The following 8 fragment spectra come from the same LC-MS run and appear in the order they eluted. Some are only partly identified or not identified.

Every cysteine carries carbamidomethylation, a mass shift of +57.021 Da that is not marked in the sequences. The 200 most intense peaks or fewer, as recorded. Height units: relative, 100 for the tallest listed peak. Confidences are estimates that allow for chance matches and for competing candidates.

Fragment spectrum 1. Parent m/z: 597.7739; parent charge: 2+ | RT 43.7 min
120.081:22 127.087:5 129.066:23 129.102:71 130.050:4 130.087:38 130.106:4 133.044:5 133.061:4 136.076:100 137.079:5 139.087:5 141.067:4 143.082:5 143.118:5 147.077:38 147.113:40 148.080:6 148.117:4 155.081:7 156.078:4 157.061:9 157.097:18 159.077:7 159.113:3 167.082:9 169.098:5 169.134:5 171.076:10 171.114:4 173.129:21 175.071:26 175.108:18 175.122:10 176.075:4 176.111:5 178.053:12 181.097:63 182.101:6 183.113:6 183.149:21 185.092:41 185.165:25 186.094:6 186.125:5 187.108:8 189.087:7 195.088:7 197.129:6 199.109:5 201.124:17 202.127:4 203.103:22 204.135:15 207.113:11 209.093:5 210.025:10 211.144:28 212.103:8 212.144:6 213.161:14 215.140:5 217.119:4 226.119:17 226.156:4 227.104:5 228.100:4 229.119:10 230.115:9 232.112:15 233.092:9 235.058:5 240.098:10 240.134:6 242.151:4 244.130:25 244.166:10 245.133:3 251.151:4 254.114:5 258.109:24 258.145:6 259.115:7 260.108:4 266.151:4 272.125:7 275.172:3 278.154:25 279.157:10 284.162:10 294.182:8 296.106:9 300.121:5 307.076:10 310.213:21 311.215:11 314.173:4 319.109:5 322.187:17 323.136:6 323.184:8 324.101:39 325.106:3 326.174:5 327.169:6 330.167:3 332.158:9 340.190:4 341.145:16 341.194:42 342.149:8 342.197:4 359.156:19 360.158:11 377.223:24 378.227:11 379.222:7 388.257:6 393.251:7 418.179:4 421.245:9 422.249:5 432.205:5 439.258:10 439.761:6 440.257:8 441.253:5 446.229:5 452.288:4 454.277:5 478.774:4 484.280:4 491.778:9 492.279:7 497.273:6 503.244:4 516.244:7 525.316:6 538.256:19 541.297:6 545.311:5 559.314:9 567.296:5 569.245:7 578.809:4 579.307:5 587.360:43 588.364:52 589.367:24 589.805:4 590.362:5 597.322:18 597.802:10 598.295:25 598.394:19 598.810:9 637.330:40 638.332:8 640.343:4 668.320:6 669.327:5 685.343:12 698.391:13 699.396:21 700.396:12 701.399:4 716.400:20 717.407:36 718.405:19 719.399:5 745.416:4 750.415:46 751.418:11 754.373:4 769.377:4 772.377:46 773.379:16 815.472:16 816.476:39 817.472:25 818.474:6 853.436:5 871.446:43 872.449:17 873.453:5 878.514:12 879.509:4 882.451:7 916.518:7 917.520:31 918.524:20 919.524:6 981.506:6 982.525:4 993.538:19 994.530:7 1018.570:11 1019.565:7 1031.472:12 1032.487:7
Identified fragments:
- 147.11: y1
- 204.14: y2
- 341.19: y3
- 454.28: y4
- 525.32: y5
- 685.34: y6
- 772.38: y7
- 871.45: y8
- 1031.47: y9
- 516.24: y9^2
- 324.10: b2
- 129.10: y1-H2O
- 130.09: y1-NH3
- 186.13: y2-H2O
- 187.11: y2-NH3
- 323.18: y3-H2O
- 668.32: y6-NH3
- 754.37: y7-H2O
- 853.44: y8-H2O
- 296.11: a2
- 319.11: internal-SCA
- 322.19: internal-AIH
- 133.04: Imm-C(cam)
- 136.08: Imm-Y
- 130.11: y1-H2O+i
- 137.08: Imm-Y+i
- 148.12: y1+i
- 325.11: b2+i
- 342.20: y3+i
- 669.33: y6-NH3+i
- 773.38: y7+i
- 872.45: y8+i
- 873.45: y8+2i
Rank 1: YCVSCAIHGK 99%
Modified residues: only the fixed ones
Theoretical neutral mass: 1193.5321 Da
Matched intensity: 24%
Order not fixed by the main ion series: none

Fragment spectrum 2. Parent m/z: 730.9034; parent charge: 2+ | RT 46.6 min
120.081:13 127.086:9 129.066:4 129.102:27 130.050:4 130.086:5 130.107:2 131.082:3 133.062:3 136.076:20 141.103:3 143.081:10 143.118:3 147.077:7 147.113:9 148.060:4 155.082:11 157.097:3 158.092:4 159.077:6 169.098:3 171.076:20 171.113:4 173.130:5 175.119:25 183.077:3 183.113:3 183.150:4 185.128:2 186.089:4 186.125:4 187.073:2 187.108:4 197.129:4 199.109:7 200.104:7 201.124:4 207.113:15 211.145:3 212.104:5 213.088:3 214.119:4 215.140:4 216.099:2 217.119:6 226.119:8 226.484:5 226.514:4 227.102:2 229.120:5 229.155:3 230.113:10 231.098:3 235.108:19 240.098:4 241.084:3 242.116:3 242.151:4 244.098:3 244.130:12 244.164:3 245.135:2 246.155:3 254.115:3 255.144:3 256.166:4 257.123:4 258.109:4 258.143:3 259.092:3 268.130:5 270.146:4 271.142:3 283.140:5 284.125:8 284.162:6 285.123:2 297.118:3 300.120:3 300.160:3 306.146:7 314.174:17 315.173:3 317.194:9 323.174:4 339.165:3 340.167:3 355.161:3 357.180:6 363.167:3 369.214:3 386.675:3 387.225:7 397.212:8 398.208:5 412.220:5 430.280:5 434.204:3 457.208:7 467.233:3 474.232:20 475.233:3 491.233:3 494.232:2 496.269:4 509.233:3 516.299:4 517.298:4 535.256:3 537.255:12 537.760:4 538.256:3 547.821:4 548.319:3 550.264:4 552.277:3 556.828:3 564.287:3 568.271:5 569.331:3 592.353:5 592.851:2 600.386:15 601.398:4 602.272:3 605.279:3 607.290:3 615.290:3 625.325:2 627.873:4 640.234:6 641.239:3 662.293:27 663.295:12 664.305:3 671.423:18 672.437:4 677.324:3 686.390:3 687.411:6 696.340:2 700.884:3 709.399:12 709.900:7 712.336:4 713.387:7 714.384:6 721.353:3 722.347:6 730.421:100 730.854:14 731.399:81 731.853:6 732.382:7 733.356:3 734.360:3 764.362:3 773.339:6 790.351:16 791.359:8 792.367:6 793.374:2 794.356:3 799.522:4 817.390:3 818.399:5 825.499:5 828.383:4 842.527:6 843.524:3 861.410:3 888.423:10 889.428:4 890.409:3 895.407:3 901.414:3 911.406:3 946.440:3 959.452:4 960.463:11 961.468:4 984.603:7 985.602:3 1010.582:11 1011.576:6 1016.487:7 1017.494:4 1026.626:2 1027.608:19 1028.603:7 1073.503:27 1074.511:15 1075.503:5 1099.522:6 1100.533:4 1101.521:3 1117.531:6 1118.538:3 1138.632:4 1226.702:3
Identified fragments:
- 175.12: y1
- 246.16: y2
- 317.19: y3
- 430.28: y4
- 600.39: y6
- 671.42: y7
- 842.53: y8
- 1027.61: y10
- 1226.70: y12
- 235.11: b2
- 306.15: b3
- 434.20: b4
- 491.23: b5
- 158.09: y1-NH3
- 825.50: y8-NH3
- 1010.58: y10-NH3
- 1138.63: y11-NH3
- 901.41: b9-NH3
- 207.11: a2
- 242.15: internal-AGL
- 256.17: internal-IAA
- 257.12: internal-AQG
- 271.14: internal-AAQ
- 136.08: Imm-Y
- 843.52: y8+i
- 1028.60: y10+i
Rank 1: YAAQGQK(carb)AGLIAAR 90%
Modified residues: carbamylation on K7
Theoretical neutral mass: 1459.7896 Da
Matched intensity: 17%
Order not fixed by the main ion series: Y1-A2, G9-L10

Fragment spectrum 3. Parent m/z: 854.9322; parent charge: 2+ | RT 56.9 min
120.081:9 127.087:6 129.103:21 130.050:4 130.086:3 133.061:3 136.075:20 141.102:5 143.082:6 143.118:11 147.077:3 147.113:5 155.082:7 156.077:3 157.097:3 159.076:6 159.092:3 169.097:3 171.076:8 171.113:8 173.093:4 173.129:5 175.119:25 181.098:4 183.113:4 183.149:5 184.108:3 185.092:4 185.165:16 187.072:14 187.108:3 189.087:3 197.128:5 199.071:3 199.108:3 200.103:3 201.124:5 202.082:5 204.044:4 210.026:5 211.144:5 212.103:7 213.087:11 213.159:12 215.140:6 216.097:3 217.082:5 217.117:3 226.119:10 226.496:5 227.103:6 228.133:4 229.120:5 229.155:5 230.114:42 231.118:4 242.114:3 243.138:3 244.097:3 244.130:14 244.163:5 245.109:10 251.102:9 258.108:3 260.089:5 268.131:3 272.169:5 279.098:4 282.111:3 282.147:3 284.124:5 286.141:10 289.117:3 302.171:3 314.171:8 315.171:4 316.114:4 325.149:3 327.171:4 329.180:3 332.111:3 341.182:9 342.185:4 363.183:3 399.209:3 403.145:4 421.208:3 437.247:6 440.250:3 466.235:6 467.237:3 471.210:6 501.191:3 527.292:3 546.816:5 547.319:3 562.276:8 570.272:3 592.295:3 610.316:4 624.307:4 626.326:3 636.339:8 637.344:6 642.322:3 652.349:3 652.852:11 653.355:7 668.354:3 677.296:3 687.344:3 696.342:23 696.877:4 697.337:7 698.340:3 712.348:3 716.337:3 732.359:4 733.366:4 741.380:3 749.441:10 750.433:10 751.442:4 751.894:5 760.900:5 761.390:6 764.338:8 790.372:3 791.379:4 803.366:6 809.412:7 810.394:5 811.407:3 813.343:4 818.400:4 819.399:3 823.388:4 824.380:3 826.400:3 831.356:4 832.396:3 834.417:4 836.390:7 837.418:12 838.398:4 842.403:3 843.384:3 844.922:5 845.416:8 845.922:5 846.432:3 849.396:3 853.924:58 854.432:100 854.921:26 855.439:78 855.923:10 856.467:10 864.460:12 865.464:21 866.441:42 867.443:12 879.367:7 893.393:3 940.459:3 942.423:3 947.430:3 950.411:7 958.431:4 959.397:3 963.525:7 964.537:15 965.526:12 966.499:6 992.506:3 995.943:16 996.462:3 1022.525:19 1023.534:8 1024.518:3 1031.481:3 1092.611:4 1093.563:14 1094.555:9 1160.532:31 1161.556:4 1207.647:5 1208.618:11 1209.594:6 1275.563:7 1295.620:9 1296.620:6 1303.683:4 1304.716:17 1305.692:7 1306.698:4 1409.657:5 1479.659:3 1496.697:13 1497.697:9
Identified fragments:
- 175.12: y1
- 466.24: y4
- 636.34: y6
- 749.44: y7
- 864.46: y8
- 963.53: y9
- 652.35: y12^2
- 187.07: b2
- 316.11: b3
- 403.15: b4
- 824.38: b8-H2O
- 159.08: a2
- 844.92: parent-NH3^2
- 136.08: Imm-Y
- 467.24: y4+i
- 637.34: y6+i
- 652.85: y12^2+i
- 653.36: y12^2+2i
- 845.42: parent-NH3^2+i
- 845.92: parent-NH3^2+2i
- 865.46: y8+i
- 964.54: y9+i
Rank 1: ADESPDKVDLGIGAYR via the M+3 peak 85%
Modified residues: none
Theoretical neutral mass: 1704.8319 Da
Matched intensity: 13%
Order not fixed by the main ion series: A1-D2, P5-K7, G11-I12, G13-Y15

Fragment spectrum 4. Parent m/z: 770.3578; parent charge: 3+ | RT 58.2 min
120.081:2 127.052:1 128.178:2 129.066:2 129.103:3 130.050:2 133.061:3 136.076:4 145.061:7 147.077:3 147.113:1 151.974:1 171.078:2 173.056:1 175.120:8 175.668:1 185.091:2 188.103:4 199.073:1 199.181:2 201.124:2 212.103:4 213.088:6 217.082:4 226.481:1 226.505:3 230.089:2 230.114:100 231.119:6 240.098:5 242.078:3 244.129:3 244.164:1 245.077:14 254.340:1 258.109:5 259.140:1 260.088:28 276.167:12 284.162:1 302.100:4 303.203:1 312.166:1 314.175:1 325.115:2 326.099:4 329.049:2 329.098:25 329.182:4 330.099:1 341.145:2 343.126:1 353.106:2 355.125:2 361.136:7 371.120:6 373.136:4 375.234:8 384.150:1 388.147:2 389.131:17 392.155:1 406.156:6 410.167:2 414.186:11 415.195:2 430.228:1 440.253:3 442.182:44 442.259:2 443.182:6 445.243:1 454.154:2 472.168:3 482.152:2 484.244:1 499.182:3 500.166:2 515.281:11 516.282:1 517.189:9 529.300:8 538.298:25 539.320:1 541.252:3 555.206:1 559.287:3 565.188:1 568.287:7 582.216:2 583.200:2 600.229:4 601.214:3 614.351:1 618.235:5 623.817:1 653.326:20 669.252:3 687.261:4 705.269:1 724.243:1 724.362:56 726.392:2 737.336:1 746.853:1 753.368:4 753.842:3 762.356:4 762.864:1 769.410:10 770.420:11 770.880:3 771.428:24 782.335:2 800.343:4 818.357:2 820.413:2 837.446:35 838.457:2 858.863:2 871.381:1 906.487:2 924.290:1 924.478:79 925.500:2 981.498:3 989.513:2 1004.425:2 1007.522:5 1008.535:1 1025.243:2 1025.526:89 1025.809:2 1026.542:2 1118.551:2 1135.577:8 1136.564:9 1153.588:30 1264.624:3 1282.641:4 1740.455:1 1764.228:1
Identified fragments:
- 147.11: y1
- 145.06: b2
- 260.09: b3
- 389.13: b4
- 517.19: b5
- 618.24: b6
- 705.27: b7
- 818.36: b8
- 1004.43: b10
- 762.36: b14^2
- 129.10: y1-H2O
- 737.34: y12-NH3^2
- 127.05: b2-H2O
- 242.08: b3-H2O
- 371.12: b4-H2O
- 499.18: b5-H2O
- 500.17: b5-NH3
- 600.23: b6-H2O
- 601.21: b6-NH3
- 687.26: b7-H2O
- 800.34: b8-H2O
- 871.38: b9-H2O
- 753.84: b14-NH3^2
- 361.14: a4
- 136.08: Imm-Y
- 762.86: b14^2+i
Rank 1: SGDEQTSLADYVTRM(ox)PEHQK via the M+1 peak 85%
Modified residues: oxidation on M15
Theoretical neutral mass: 2307.0437 Da
Matched intensity: 13%
Order not fixed by the main ion series: S1-G2, A9-D10, Y11-R14, M15-Q19

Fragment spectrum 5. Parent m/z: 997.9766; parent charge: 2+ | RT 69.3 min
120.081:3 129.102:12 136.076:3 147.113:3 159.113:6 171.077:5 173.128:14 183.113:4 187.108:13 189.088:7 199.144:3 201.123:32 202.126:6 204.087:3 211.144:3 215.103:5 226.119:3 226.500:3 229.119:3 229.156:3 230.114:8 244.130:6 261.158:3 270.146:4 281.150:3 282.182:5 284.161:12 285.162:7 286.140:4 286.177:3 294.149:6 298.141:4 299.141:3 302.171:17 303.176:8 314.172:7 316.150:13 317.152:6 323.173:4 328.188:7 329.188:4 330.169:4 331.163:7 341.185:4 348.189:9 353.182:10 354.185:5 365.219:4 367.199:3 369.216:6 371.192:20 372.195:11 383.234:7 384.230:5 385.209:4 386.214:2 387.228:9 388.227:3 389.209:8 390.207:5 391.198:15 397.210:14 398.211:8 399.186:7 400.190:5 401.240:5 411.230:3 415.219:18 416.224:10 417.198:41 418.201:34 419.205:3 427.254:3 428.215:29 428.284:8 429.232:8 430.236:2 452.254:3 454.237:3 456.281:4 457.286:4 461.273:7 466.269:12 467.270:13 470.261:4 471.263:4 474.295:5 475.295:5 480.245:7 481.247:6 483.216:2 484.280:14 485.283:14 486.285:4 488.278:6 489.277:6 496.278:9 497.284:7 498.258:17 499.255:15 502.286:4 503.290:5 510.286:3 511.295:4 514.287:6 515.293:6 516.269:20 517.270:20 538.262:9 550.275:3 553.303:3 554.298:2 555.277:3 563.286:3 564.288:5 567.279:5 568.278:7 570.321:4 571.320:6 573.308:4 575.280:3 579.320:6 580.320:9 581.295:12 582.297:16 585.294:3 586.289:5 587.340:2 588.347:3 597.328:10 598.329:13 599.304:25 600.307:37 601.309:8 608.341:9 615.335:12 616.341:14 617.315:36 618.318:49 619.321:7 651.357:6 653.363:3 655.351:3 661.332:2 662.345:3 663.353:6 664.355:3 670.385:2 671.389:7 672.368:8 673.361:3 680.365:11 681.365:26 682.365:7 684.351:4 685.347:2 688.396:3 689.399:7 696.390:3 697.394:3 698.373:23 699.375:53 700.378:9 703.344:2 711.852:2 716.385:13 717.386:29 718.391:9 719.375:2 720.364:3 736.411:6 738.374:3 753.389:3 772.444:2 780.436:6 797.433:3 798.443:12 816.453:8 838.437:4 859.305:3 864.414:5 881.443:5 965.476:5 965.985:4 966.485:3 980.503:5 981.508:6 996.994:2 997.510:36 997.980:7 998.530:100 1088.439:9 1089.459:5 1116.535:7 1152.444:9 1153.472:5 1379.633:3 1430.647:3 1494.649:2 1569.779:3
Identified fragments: -
Rank 1: no peptide assigned

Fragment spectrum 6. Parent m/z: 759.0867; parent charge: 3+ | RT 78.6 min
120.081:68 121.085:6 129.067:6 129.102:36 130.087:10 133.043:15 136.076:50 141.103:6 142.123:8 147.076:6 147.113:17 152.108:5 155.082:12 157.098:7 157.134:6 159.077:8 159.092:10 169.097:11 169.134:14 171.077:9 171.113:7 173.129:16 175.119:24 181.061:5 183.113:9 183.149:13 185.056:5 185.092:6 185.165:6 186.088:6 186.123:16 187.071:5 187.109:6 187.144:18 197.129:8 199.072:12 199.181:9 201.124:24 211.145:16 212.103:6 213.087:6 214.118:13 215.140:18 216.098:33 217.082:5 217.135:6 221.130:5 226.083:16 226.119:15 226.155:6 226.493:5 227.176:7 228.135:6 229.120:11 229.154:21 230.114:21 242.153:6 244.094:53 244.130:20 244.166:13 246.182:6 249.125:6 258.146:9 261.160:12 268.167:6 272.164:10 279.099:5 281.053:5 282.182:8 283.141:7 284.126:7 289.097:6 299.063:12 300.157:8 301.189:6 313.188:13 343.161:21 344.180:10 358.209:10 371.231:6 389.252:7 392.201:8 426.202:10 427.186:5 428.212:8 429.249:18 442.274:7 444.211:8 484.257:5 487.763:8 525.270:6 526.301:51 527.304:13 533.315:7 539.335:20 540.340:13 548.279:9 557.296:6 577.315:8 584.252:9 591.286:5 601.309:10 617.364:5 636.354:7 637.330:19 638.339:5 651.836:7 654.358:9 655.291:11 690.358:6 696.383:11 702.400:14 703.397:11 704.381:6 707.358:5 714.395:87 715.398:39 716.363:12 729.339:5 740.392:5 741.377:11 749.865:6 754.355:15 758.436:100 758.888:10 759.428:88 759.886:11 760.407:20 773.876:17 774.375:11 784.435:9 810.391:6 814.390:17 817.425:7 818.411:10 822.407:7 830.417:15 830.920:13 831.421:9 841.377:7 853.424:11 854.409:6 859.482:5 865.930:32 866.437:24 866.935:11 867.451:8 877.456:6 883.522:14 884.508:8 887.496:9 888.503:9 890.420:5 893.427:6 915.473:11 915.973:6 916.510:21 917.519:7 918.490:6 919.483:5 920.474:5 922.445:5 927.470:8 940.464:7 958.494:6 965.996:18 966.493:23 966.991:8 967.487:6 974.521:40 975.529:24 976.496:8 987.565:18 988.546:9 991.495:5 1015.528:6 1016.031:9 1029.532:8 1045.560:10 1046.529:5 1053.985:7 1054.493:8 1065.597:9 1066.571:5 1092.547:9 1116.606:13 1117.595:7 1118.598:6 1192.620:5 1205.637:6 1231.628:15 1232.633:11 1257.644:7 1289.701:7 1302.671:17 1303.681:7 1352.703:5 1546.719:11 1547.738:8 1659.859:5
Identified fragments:
- 147.11: y1
- 246.18: y2
- 577.32: y5
- 877.46: y8
- 974.52: y9
- 487.76: y9^2
- 1045.56: y10
- 1192.62: y11
- 159.08: b2
- 258.15: b3
- 371.23: b4
- 784.44: b8
- 883.52: b9
- 1015.53: b20^2
- 129.10: y1-H2O
- 130.09: y1-NH3
- 229.15: y2-NH3
- 533.32: b11-H2O^2
- 120.08: Imm-F
- 121.09: Imm-F+i
- 975.53: y9+i
- 1016.03: b20^2+i
Rank 1: TGVLKPGMVVTFAPSNVTTEVK 85%
Modified residues: none
Theoretical neutral mass: 2274.2294 Da
Matched intensity: 13%
Order not fixed by the main ion series: T1-G2, K5-M8, V10-T11, S15-V17, T18-E20

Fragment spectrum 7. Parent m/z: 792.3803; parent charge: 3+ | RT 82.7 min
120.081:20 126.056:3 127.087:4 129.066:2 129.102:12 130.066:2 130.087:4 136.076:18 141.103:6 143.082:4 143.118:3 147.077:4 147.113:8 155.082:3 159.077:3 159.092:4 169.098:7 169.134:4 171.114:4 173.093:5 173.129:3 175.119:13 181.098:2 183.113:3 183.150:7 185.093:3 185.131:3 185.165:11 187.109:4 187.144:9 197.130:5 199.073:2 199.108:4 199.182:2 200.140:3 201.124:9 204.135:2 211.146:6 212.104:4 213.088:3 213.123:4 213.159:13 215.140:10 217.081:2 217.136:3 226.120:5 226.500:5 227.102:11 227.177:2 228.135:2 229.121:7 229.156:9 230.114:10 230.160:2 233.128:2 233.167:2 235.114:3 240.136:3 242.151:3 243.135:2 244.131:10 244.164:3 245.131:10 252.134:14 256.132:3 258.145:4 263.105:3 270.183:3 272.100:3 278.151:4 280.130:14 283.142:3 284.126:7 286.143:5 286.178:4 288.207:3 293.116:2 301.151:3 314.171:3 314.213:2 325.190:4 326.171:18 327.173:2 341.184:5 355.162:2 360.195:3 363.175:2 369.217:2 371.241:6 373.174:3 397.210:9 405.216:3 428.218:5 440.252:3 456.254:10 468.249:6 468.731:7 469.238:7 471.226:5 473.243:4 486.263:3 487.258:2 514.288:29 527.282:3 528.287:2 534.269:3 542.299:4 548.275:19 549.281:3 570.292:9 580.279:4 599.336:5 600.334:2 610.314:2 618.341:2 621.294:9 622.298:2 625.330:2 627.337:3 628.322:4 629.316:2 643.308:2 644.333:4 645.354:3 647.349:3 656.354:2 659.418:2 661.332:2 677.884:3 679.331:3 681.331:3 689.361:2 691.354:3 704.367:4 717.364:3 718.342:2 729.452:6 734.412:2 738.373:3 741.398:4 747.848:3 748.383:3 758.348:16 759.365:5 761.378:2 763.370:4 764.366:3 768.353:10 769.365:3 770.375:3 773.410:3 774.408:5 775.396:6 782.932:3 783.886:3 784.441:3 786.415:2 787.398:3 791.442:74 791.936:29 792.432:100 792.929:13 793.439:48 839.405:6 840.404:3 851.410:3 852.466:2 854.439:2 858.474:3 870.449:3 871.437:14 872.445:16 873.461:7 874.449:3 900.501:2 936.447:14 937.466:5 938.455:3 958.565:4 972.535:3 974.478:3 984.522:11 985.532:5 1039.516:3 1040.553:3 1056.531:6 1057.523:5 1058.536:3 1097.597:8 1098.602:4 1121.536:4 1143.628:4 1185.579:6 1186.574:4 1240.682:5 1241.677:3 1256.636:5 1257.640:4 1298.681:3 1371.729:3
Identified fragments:
- 147.11: y1
- 580.28: y5
- 681.33: y6
- 768.35: y7
- 839.41: y8
- 936.45: y9
- 468.73: y9^2
- 213.16: b2
- 645.35: b6
- 873.46: b8
- 129.10: y1-H2O
- 130.09: y1-NH3
- 200.14: y2-H2O
- 201.12: y2-NH3
- 775.40: y8-CH4SO
- 872.45: y9-CH4SO
- 185.17: a2
- 120.08: Imm-F
- 136.08: Imm-Y
- 840.40: y8+i
Rank 1: VLFDGLVEYEDGTPASTSQM(ox)AK via the M+1 peak 90%
Modified residues: oxidation on M20
Theoretical neutral mass: 2373.1046 Da
Matched intensity: 14%
Order not fixed by the main ion series: V1-L2, F3-L6, V7-E8, Y9-T13, S18-A21

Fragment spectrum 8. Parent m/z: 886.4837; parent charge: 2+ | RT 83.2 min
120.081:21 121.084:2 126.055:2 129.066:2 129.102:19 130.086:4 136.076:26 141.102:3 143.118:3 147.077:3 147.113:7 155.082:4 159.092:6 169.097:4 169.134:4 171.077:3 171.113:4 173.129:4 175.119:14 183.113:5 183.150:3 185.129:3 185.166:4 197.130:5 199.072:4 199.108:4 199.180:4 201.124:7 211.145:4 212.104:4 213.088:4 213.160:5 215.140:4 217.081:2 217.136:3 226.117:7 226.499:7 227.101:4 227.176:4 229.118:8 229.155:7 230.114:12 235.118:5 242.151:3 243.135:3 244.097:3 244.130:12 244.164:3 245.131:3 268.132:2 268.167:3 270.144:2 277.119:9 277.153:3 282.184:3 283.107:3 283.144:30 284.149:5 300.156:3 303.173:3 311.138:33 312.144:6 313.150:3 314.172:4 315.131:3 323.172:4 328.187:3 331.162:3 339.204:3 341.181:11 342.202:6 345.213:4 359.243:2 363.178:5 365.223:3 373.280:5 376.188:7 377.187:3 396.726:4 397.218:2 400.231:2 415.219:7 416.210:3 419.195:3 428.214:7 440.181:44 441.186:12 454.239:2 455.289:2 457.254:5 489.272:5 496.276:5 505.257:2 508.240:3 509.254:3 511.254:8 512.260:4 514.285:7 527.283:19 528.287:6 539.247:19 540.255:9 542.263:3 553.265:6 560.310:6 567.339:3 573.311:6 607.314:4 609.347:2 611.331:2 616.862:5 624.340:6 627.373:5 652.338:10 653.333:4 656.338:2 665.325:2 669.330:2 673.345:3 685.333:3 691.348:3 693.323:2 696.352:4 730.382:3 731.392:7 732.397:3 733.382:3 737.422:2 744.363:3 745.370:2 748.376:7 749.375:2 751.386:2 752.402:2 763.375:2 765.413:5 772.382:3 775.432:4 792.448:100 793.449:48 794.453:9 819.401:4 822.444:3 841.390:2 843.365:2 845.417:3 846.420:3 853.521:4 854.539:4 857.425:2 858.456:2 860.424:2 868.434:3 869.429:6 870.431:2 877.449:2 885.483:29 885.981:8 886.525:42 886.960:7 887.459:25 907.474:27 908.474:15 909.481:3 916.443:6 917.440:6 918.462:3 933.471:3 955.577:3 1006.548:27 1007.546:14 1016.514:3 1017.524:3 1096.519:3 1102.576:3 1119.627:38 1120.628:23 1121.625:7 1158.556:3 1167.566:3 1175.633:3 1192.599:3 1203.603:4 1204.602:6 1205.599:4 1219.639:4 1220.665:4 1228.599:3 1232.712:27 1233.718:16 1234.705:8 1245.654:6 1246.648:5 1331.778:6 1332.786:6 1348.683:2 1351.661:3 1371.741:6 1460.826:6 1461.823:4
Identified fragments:
- 175.12: y1
- 359.24: y3
- 567.34: y5
- 792.45: y7
- 396.73: y7^2
- 907.47: y8
- 454.24: y8^2
- 1006.55: y9
- 1119.63: y10
- 560.31: y10^2
- 1232.71: y11
- 616.86: y11^2
- 1331.78: y12
- 1460.83: y13
- 311.14: b2
- 440.18: b3
- 539.25: b4
- 652.34: b5
- 765.41: b6
- 1204.60: b10
- 775.43: y7-NH3
- 733.38: b13-H2O^2
- 283.14: a2
- 511.25: a4
- 624.34: a5
- 737.42: a6
- 877.45: parent-NH3^2
- 885.98: parent^2
- 185.13: internal-AI
- 185.17: internal-VI-CO
- 199.18: internal-IL-CO
- 201.12: internal-EV-CO
- 213.09: internal-DP
- 213.16: internal-VI
- 226.12: internal-PQ
- 227.18: internal-IL
- 229.12: internal-EV
- 277.12: internal-FE
- 328.19: internal-LVD
- 342.20: internal-EVI
- 363.18: internal-PQH
- 376.19: internal-FEV
- 455.29: internal-EVIL
- 489.27: internal-FEVI
- 120.08: Imm-F
- 136.08: Imm-Y
- 121.08: Imm-F+i
- 284.15: a2+i
- 312.14: b2+i
- 313.15: b2+2i
- 377.19: internal-FEV+i
- 441.19: b3+i
- 512.26: a4+i
- 540.26: b4+i
- 793.45: y7+i
- 794.45: y7+2i
- 908.47: y8+i
- 909.48: y8+2i
- 1007.55: y9+i
- 1120.63: y10+i
- 1121.63: y10+2i
- 1205.60: b10+i
- 1233.72: y11+i
- 1332.79: y12+i
- 1461.82: y13+i
Rank 1: YFEVILVDPQHAAIR via the M+1 peak 99%
Modified residues: none
Theoretical neutral mass: 1769.9465 Da
Matched intensity: 55%
Order not fixed by the main ion series: Y1-F2, P9-Q10, H11-A12, A13-I14

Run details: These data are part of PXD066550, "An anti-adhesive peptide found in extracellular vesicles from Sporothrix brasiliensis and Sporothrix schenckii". The sample analysed here came from Sporothrix sp. Protease used: trypsin. How were the spectra acquired? On Orbitrap Exploris 480, using HCD.